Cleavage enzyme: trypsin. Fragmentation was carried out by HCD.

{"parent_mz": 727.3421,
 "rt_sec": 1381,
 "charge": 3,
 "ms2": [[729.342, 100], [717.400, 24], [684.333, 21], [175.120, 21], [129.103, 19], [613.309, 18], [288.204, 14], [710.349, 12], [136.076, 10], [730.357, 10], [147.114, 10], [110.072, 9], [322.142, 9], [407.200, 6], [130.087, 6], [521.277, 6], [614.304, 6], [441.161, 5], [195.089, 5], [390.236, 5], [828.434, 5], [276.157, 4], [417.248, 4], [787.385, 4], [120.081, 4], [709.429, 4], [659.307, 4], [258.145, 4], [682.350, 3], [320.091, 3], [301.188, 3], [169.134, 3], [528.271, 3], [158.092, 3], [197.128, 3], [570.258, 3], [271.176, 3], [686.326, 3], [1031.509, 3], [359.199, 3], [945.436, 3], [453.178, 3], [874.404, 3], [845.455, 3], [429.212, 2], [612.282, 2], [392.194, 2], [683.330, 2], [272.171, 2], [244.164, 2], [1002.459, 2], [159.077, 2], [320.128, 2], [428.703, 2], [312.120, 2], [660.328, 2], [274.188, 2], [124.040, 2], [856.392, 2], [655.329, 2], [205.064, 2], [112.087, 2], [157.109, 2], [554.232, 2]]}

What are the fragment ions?
129.103 -> y1-H2O | 130.087 -> y1-NH3 | 147.114 -> y1 | 271.176 -> y3-H2O | 359.199 -> y7²⁺ | 390.236 -> y4 | 428.703 -> b8-H2O²⁺ | 521.277 -> y5 | 528.271 -> b5 | 659.307 -> b6 | 717.400 -> y7 | 787.385 -> b7 | 828.434 -> y8-NH3 | 845.455 -> y8 | 856.392 -> b8-H2O | 874.404 -> b8 | 945.436 -> b9 | 1002.459 -> b10

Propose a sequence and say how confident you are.
1) KAQEAMQSAGMDSQPVMTAAK: 99%